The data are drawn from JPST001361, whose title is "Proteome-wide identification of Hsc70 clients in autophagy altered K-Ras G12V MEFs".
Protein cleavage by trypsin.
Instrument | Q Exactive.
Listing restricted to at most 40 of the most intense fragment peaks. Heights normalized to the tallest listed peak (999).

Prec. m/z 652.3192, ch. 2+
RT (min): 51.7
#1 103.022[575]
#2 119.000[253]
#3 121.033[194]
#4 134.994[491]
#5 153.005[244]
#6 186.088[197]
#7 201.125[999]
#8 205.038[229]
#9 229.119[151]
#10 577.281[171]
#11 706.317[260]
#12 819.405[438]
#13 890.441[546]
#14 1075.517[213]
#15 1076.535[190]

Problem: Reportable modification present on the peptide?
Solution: Yes, it has carbamidomethylation on C8.

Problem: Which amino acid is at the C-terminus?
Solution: Residue: arginine (R).

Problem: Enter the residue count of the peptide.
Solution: Peptide length = 11 residues.

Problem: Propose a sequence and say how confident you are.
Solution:
1. DIGQAIEC(cam)LER 99%

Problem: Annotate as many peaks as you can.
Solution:
186.088  int(GQ)
201.125  a2
229.119  b2
577.281  y4
706.317  y5
819.405  y6
890.441  y7
1075.517  y9

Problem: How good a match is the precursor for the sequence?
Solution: The error is 0.0 ppm relative to the theoretical m/z of 652.3192.